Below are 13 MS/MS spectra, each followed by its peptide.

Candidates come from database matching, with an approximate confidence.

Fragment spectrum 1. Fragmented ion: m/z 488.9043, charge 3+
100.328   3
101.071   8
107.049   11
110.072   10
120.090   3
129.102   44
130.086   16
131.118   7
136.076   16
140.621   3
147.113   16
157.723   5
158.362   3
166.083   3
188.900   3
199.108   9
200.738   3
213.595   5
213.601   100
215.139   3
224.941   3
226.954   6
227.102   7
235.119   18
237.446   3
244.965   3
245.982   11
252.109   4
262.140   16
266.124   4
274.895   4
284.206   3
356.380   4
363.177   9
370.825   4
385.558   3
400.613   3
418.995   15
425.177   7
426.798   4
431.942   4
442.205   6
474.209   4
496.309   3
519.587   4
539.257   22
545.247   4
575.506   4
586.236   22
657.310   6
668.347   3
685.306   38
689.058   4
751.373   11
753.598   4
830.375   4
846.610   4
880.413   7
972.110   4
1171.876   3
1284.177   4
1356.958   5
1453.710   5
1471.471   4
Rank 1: NHGGYGVIQPHQAS
Est. probability: 90%
Explained intensity: 25%; From protein: Ribosome hibernation promotion factor (hpf, P74518)
Assigned peaks: 685.306 = b(7); 586.236 = b(6); 539.257 = y(5); 136.076 = imm(Y); 110.072 = imm(H); 363.177 = int(QPH); 101.071 = imm(Q); 425.177 = y(4)-NH3; 442.205 = y(4); 657.310 = a(7); 252.109 = b(2)

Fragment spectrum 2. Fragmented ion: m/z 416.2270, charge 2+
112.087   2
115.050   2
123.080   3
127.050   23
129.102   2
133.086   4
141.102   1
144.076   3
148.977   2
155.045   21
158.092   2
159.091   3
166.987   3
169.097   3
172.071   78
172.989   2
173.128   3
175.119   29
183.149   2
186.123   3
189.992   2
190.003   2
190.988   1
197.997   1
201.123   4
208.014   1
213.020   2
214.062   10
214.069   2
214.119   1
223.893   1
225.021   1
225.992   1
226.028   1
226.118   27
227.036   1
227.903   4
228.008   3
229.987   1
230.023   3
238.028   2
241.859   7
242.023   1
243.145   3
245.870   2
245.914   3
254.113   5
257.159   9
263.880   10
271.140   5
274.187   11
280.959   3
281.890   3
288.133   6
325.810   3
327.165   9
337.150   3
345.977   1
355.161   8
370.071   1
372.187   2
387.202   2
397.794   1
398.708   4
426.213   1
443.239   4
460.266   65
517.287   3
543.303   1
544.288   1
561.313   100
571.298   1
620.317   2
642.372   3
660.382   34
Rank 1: GNVTWVR
Est. probability: 99%
Explained intensity: 70%; From protein: Slr1852 protein (slr1852, P73603)
Assigned peaks: 561.313 = y(4); 172.071 = b(2); 460.266 = y(3); 660.382 = y(5); 175.119 = y(1); 155.045 = b(2)-NH3; 274.187 = y(2); 257.159 = y(2)-NH3; 355.161 = b(4)-NH3; 288.133 = int(TW); 271.140 = b(3); 254.113 = b(3)-NH3; 201.123 = int(VT); 443.239 = y(3)-NH3; 243.145 = a(3); 186.123 = int(NV-CO); 173.128 = int(VT-CO); 144.076 = a(2); 159.091 = imm(W); 642.372 = y(5)-H2O; 112.087 = imm(R-NH3); 387.202 = int(VTW); 158.092 = y(1)-NH3; 372.187 = b(4); 214.119 = int(NV); 543.303 = y(4)-H2O; 544.288 = y(4)-NH3

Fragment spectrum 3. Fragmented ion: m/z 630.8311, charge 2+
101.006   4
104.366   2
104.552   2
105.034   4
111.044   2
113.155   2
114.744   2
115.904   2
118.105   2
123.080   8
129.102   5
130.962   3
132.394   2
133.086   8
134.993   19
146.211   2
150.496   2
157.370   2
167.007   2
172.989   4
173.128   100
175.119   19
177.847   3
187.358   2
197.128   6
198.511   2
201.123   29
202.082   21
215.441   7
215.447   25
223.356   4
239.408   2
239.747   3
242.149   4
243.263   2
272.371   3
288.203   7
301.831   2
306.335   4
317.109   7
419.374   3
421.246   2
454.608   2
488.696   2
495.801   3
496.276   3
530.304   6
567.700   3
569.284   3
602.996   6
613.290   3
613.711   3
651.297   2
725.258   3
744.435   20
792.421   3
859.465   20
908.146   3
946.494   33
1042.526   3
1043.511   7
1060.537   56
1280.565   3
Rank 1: SINSDITNQIR
Est. probability: 99%
Explained intensity: 63%; From protein: Carboxysome assembly protein CcmM (ccmM, P72758)
Assigned peaks: 173.128 = a(2); 1060.537 = y(9); 946.494 = y(8); 201.123 = b(2); 202.082 = int(NS); 859.465 = y(7); 744.435 = y(6); 175.119 = y(1); 288.203 = y(2); 317.109 = int(NSD); 1043.511 = y(9)-NH3; 530.304 = y(4); 242.149 = int(QI); 1042.526 = y(9)-H2O

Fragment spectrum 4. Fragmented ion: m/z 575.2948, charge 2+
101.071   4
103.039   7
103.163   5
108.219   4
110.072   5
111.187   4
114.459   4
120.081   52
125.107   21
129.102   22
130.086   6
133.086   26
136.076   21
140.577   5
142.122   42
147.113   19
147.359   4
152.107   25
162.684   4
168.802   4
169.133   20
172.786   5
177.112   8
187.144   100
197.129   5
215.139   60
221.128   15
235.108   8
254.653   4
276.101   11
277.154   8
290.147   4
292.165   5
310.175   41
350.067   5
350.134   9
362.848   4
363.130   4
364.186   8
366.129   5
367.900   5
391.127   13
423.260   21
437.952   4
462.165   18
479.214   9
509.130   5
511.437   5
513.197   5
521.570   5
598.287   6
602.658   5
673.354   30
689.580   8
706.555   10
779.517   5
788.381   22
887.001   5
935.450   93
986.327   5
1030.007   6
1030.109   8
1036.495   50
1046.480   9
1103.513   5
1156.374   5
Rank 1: LTFDSYLYK
Est. probability: 99%
Explained intensity: 61%; From protein: Geranylgeranyl diphosphate reductase (chlP, Q55087)
Assigned peaks: 187.144 = a(2); 935.450 = y(7); 215.139 = b(2); 120.081 = imm(F); 1036.495 = y(8); 310.175 = y(2); 673.354 = y(5); 788.381 = y(6); 129.102 = y(1)-H2O; 136.076 = imm(Y); 423.260 = y(3); 147.113 = y(1); 479.214 = int(DSYL); 350.134 = int(FDS); 364.186 = int(SYL); 277.154 = int(YL); 130.086 = y(1)-NH3; 197.129 = b(2)-H2O; 366.129 = int(DSY); 513.197 = int(FDSY); 292.165 = y(2)-H2O

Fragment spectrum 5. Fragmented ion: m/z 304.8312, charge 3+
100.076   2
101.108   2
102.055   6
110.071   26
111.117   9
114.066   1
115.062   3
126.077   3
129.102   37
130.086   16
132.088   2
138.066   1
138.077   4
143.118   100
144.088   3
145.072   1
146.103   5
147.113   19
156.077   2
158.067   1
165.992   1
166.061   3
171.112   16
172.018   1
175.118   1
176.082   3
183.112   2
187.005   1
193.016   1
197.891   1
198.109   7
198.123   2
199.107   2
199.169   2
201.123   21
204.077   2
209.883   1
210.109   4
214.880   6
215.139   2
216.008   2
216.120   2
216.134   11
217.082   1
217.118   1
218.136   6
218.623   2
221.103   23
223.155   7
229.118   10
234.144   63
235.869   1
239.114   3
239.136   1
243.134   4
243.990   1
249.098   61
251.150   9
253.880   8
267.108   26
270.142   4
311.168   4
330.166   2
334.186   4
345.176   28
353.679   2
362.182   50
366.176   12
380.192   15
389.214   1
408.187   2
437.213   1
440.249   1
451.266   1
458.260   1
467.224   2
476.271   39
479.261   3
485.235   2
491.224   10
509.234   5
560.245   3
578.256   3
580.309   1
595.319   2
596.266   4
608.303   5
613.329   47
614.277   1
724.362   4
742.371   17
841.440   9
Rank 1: AVEHIESK
Est. probability: 99%
Explained intensity: 80%; From protein: Acyl carrier protein (acpP, P20804)
Assigned peaks: 143.118 = a(2); 234.144 = y(2); 249.098 = int(EH-H2O); 362.182 = int(EHI-H2O); 613.329 = y(5); 476.271 = y(4); 129.102 = y(1)-H2O; 345.176 = y(3)-H2O; 110.071 = imm(H); 267.108 = int(EH); 201.123 = int(VE-CO); 147.113 = y(1); 742.371 = y(6); 171.112 = b(2); 130.086 = y(1)-NH3; 380.192 = int(EHI); 366.176 = int(VEH); 216.134 = y(2)-H2O; 229.118 = int(VE); 251.150 = int(HI); 841.440 = y(7); 223.155 = int(HI-CO); 102.055 = imm(E); 509.234 = int(EHIE); 243.134 = int(IE); 724.362 = y(6)-H2O; 479.261 = int(VEHI); 239.114 = int(EH-CO); 101.108 = imm(K); 215.139 = int(IE-CO); 467.224 = int(HIES); 595.319 = y(5)-H2O; 330.166 = int(IES); 217.118 = y(2)-NH3; 458.260 = y(4)-H2O; 217.082 = int(ES); 437.213 = b(4)

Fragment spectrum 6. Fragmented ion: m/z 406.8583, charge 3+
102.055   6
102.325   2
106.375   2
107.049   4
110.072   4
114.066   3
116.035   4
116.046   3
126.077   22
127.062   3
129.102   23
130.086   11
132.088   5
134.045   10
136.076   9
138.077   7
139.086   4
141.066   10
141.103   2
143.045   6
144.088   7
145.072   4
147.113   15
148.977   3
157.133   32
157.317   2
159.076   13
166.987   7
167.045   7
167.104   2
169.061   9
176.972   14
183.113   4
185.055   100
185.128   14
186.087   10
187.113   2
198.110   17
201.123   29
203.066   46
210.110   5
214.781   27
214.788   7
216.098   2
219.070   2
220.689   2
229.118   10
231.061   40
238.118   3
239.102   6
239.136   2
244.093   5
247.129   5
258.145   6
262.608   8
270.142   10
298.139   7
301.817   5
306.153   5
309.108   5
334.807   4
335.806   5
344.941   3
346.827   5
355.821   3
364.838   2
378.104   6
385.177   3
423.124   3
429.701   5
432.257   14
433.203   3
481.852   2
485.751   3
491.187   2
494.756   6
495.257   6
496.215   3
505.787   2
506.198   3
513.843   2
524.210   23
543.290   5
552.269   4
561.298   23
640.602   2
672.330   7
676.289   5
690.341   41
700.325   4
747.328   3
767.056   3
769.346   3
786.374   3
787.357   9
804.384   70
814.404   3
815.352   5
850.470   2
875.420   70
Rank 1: DDLANEEREK
Est. probability: 99%
Explained intensity: 41%; From protein: Slr0489 protein (slr0489, Q55180)
Assigned peaks: 875.420 = y(7); 804.384 = y(6); 203.066 = a(2); 690.341 = y(5); 231.061 = b(2); 561.298 = y(4); 129.102 = y(1)-H2O; 147.113 = y(1); 432.257 = y(3); 130.086 = y(1)-NH3; 787.357 = y(6)-NH3; 672.330 = y(5)-H2O; 495.257 = y(8)²⁺ 13C; 258.145 = y(2)-H2O; 494.756 = y(8)²⁺; 102.055 = imm(E); 429.701 = y(7)-NH3²⁺; 543.290 = y(4)-H2O; 552.269 = y(9)²⁺; 485.751 = y(8)-H2O²⁺; 786.374 = y(6)-H2O

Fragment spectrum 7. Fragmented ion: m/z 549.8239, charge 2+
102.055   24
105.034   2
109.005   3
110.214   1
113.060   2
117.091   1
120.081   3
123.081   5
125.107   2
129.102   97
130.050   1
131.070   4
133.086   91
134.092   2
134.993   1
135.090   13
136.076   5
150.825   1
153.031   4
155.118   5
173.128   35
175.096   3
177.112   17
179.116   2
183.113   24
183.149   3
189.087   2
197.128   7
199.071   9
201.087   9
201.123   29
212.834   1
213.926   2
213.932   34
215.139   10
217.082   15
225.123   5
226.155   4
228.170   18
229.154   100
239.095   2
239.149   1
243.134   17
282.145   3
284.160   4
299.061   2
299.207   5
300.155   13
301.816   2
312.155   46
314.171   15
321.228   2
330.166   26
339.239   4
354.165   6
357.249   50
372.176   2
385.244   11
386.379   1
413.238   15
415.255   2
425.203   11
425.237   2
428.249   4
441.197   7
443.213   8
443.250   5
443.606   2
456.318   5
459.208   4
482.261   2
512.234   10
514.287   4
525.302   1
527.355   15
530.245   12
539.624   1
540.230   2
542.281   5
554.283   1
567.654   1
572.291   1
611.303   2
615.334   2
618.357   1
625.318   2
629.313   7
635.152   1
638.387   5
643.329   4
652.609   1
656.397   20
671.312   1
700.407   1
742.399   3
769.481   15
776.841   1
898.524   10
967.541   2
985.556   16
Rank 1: LSELEAVKPI
Est. probability: 99%
Explained intensity: 61%; From protein: Ssl0352 protein (ssl0352, P74795)
Assigned peaks: 229.154 = y(2); 357.249 = y(3); 312.155 = b(3)-H2O; 173.128 = a(2); 201.123 = b(2); 330.166 = b(3); 102.055 = imm(E); 183.113 = b(2)-H2O; 656.397 = y(6); 228.170 = int(VK); 243.134 = int(EL); 985.556 = y(9); 217.082 = int(SE); 413.238 = int(LEAV); 314.171 = int(LEA); 527.355 = y(5); 769.481 = y(7); 300.155 = int(EAV); 385.244 = y(7)²⁺; 898.524 = y(8); 215.139 = int(EL-CO); 201.087 = int(EA); 199.071 = int(SE-H2O); 443.213 = int(ELEA); 354.165 = int(ELE-H2O); 638.387 = y(6)-H2O; 456.318 = y(4); 299.207 = int(AVK); 443.250 = b(4); 225.123 = int(EL-H2O); 226.155 = int(KP); 643.329 = b(6); 339.239 = y(3)-H2O; 459.208 = int(SELE); 428.249 = int(EAVK); 282.145 = int(EAV-H2O); 742.399 = b(7); 425.237 = b(4)-H2O; 189.087 = int(SE-CO); 625.318 = b(6)-H2O; 415.255 = a(4); 967.541 = b(9); 372.176 = int(ELE); 615.334 = a(6); 572.291 = b(5); 554.283 = b(5)-H2O

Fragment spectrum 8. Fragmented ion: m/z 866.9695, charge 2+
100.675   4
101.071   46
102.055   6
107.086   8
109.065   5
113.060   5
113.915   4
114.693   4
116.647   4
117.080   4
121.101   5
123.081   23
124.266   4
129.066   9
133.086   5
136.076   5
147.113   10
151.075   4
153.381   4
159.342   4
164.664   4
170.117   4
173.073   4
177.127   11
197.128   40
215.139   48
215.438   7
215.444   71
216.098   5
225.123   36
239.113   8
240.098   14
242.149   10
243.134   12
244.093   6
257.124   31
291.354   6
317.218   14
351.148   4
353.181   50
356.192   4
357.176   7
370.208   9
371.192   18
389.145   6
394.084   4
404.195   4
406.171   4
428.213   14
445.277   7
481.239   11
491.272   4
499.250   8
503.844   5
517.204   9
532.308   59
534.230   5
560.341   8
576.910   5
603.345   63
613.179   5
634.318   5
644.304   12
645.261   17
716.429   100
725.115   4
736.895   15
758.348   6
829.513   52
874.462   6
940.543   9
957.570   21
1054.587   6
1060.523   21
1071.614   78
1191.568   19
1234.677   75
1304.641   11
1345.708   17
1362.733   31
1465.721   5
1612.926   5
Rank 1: EIQQYNQILASQGLK
Est. probability: 90%
Explained intensity: 67%; From protein: Phycobiliprotein ApcE (apcE, Q55544)
Assigned peaks: 716.429 = y(7); 1071.614 = y(10); 1234.677 = y(11); 603.345 = y(6); 532.308 = y(5); 829.513 = y(8); 353.181 = b(3)-H2O; 215.139 = a(2); 101.071 = imm(Q); 225.123 = b(2)-H2O; 257.124 = int(QQ); 1362.733 = y(12); 957.570 = y(9); 371.192 = b(3); 1345.708 = y(12)-NH3; 736.895 = y(13)-H2O²⁺; 317.218 = y(3); 243.134 = b(2); 644.304 = b(5)-H2O; 481.239 = b(4)-H2O; 242.149 = int(IQ); 147.113 = y(1); 370.208 = int(IQQ); 940.543 = y(9)-NH3; 499.250 = b(4); 445.277 = y(4); 102.055 = a(1); 758.348 = b(6)-H2O; 1054.587 = y(10)-NH3; 534.230 = int(QQYN); 136.076 = imm(Y); 216.098 = int(SQ); 406.171 = int(QYN); 356.192 = int(NQI)

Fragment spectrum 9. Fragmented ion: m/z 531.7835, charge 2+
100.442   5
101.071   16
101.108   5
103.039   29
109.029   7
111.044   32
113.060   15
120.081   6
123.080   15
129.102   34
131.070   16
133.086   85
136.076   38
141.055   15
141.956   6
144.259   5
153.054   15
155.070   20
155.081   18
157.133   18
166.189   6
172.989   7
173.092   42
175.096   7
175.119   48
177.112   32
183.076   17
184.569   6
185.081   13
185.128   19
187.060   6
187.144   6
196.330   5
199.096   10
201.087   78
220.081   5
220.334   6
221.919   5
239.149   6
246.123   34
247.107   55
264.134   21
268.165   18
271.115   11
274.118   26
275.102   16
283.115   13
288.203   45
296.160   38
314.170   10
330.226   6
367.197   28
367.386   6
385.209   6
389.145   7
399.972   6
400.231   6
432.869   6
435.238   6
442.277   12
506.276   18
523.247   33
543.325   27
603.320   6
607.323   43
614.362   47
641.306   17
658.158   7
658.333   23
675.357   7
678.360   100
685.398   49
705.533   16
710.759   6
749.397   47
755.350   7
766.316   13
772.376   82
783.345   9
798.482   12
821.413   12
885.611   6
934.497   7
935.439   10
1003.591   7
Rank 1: EALAATAM[+15.9949]LR
Est. probability: 99%
Explained intensity: 39%; From protein: Probable phosphoketolase (slr0453, P74690)
Assigned peaks: 678.360 = y(6); 201.087 = b(2); 685.398 = y(7)-CH4SO; 175.119 = y(1); 749.397 = y(7); 614.362 = y(6)-CH4SO; 288.203 = y(2); 607.323 = y(5); 173.092 = a(2); 296.160 = b(3)-H2O; 367.197 = b(4)-H2O; 543.325 = y(5)-CH4SO; 506.276 = y(4); 183.076 = b(2)-H2O; 798.482 = y(8)-CH4SO; 442.277 = y(4)-CH4SO; 314.170 = b(3); 385.209 = b(4); 435.238 = y(3)

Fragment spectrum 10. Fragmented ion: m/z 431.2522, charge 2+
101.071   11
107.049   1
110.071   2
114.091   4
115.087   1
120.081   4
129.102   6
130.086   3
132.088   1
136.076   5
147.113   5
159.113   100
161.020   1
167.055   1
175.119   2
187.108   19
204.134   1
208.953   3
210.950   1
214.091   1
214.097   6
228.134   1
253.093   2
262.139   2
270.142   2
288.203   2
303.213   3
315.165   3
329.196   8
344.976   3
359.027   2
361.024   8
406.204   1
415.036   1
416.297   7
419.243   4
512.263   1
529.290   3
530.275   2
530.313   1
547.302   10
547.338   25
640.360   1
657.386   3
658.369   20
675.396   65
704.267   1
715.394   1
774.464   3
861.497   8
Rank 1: SVQMLRK
Est. probability: 99%
Explained intensity: 76%; From protein: Pyruvate kinase 1 (pyk1, Q55863)
Assigned peaks: 159.113 = a(2); 675.396 = y(5); 547.338 = y(4); 658.369 = y(5)-NH3; 187.108 = b(2); 101.071 = imm(Q); 861.497 = precursor; 416.297 = y(3); 129.102 = y(1)-H2O; 147.113 = y(1); 315.165 = b(3); 774.464 = y(6); 303.213 = y(2); 529.290 = int(QMLR); 130.086 = y(1)-NH3; 228.134 = int(VQ); 530.313 = y(4)-NH3; 715.394 = b(6)

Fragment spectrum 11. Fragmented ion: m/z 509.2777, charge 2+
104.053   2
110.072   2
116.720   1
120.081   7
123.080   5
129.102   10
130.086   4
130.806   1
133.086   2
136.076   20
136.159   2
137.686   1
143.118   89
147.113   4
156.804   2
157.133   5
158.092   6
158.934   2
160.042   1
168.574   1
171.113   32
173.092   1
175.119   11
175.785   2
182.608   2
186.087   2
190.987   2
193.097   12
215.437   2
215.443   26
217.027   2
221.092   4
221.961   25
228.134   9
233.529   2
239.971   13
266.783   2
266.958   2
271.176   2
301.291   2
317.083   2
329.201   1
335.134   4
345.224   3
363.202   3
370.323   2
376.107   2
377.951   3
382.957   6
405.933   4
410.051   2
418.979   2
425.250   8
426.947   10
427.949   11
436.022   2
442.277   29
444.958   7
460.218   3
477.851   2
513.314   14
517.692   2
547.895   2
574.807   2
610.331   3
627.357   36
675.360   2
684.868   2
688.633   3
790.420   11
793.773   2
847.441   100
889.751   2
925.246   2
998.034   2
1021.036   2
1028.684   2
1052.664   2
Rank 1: AVGYNAPGLR
Est. probability: 99%
Explained intensity: 64%; From protein: Sll1306 protein (sll1306, P73597)
Assigned peaks: 847.441 = y(8); 143.118 = a(2); 627.357 = y(6); 171.113 = b(2); 442.277 = y(4); 136.076 = imm(Y); 513.314 = y(5); 193.097 = int(GY-CO); 790.420 = y(7); 175.119 = y(1); 228.134 = b(3); 425.250 = y(4)-NH3; 158.092 = y(1)-NH3; 335.134 = int(GYN); 221.092 = int(GY); 610.331 = y(6)-NH3; 345.224 = y(3); 271.176 = y(2)-NH3; 186.087 = int(NA)

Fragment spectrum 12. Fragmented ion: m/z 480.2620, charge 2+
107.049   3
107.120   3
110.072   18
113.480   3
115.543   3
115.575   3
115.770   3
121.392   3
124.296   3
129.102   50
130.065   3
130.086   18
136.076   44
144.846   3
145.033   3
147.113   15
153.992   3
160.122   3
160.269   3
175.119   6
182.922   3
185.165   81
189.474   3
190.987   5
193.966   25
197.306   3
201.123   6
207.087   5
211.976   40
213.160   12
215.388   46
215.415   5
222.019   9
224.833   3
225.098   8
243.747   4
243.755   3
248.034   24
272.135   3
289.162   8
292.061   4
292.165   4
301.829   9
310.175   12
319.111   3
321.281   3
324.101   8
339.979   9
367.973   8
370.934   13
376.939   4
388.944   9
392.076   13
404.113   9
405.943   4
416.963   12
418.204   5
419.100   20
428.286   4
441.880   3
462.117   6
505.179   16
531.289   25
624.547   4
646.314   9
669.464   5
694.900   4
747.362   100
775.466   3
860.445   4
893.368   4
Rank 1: VITDLENR
Est. probability: 99%
Explained intensity: 31%; From protein: Sll1693 protein (sll1693, P73705)
Assigned peaks: 747.362 = y(6); 185.165 = a(2); 531.289 = y(4); 213.160 = b(2); 646.314 = y(5); 289.162 = y(2); 175.119 = y(1); 418.204 = y(3); 860.445 = y(7); 272.135 = y(2)-NH3

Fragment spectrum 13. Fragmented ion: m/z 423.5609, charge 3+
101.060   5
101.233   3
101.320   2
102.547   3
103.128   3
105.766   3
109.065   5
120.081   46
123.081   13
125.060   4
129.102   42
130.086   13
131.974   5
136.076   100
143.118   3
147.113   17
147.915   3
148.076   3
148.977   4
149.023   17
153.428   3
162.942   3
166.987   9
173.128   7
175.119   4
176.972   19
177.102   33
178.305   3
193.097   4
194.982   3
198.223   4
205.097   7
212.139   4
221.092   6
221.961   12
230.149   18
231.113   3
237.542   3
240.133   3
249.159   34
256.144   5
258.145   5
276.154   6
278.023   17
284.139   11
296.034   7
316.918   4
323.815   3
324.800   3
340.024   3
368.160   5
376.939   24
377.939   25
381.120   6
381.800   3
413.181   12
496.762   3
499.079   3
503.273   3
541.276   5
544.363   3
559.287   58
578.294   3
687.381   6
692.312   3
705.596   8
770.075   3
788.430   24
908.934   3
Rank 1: IYGFTKPWEK
Est. probability: 99%
Explained intensity: 63%; From protein: Sll1687 protein (sll1687, P73713)
Assigned peaks: 136.076 = imm(Y); 559.287 = y(4); 120.081 = imm(F); 129.102 = y(1)-H2O; 249.159 = a(2); 177.102 = int(GF-CO); 788.430 = y(6); 230.149 = int(TK); 147.113 = y(1); 130.086 = y(1)-NH3; 413.181 = int(PWE); 284.139 = int(PW); 205.097 = int(GF); 221.092 = int(YG); 687.381 = y(5); 276.154 = y(2); 368.160 = int(YGF); 541.276 = y(4)-H2O; 258.145 = y(2)-H2O; 256.144 = int(PW-CO); 212.139 = int(TK-H2O); 193.097 = int(YG-CO); 496.762 = y(8)²⁺; 578.294 = y(9)²⁺

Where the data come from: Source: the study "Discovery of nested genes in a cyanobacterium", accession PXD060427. Species: Synechocystis sp. PCC 6803. The enzyme used for digestion was trypsin. Instrument = Q Exactive HF. Peaks come from MaxQuant's processed lists, in which most multiply charged fragments are given as 1+.